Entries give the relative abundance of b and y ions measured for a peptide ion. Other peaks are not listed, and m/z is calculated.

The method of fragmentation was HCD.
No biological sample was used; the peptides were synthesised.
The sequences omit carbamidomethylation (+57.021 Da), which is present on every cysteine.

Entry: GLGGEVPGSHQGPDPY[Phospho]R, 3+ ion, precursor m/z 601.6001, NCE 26
171.113 13 b2
175.119 1 y1
228.134 3 b3
285.156 2 b4
414.198 3 b5
513.267 7 b6
515.201 15 y3
568.730 1 y9²⁺
597.240 4 y10²⁺
645.767 100 y11²⁺
695.301 22 y12²⁺
727.281 1 y5
759.822 4 y13²⁺
784.303 4 y6
788.333 12 y14²⁺
816.844 76 y15²⁺
1290.526 3 y11

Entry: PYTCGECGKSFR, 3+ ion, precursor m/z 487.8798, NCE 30
175.119 13 y1
261.123 21 b2
269.161 1 y4²⁺
297.672 2 y5²⁺
322.187 2 y2
362.171 3 b3
377.687 15 y6²⁺
409.219 22 y3
470.719 15 y8²⁺
537.314 3 y4
550.734 60 y9²⁺
594.336 22 y5
601.258 100 y10²⁺
682.790 55 y11²⁺
708.266 2 b6
754.366 24 y6
883.409 3 y7
940.431 40 y8
1100.461 14 y9

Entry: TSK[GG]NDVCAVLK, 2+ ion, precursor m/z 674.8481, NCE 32
147.113 31 y1
189.087 8 b2
260.197 46 y2
359.265 16 y3
430.302 15 y4
431.225 15 b3
545.268 11 b4
580.808 33 y9²⁺
590.333 33 y5
624.324 15 y10²⁺
689.401 28 y6
804.428 38 y7
918.471 100 y8
990.431 8 b8
1089.499 9 b9
1160.609 13 y9

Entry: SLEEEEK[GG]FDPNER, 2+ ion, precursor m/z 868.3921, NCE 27
175.119 6 y1
201.123 15 b2
304.162 4 y2
330.166 10 b3
418.204 2 y3
459.209 8 b4
515.257 100 y4
574.770 3 y8²⁺
588.251 8 b5
630.284 41 y5
639.291 3 y9²⁺
703.813 10 y10²⁺
717.294 7 b6
768.334 19 y11²⁺
777.353 45 y6
824.876 3 y12²⁺
959.432 17 b7
1019.490 25 y7
1106.500 11 b8
1148.533 25 y8
1221.527 24 b9
1277.576 21 y9
1406.618 11 y10
1535.661 8 y11

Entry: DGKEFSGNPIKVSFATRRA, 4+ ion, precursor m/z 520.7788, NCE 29
301.151 4 b3
404.725 9 y7²⁺
415.919 57 y11³⁺
418.183 9 b8²⁺
430.193 9 b4
453.933 4 y12³⁺
454.259 43 y8²⁺
472.941 9 y13³⁺
501.951 22 y14³⁺
518.307 100 y9²⁺
550.974 48 y15³⁺
574.849 22 y10²⁺
577.262 4 b5
593.988 39 y16³⁺
623.375 83 y11²⁺
708.907 13 y13²⁺
721.315 9 b7
752.423 22 y14²⁺
835.358 17 b8

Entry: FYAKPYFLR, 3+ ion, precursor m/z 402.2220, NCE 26
175.119 3 y1
288.203 3 y2
311.139 3 b2
348.197 17 y5²⁺
412.245 14 y6²⁺
435.271 7 y3
447.763 7 y7²⁺
529.295 25 y8²⁺
598.335 7 y4
695.388 100 y5
823.482 5 y6
894.520 2 y7

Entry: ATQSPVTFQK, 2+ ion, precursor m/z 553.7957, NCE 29
147.113 9 y1
173.092 23 b2
275.171 9 y2
301.151 6 b3
360.208 17 y6²⁺
388.183 14 b4
403.724 2 y7²⁺
422.240 15 y3
467.753 5 y8²⁺
518.277 3 y9²⁺
523.287 31 y4
622.356 7 y5
719.409 100 y6
806.441 90 y7
934.499 23 y8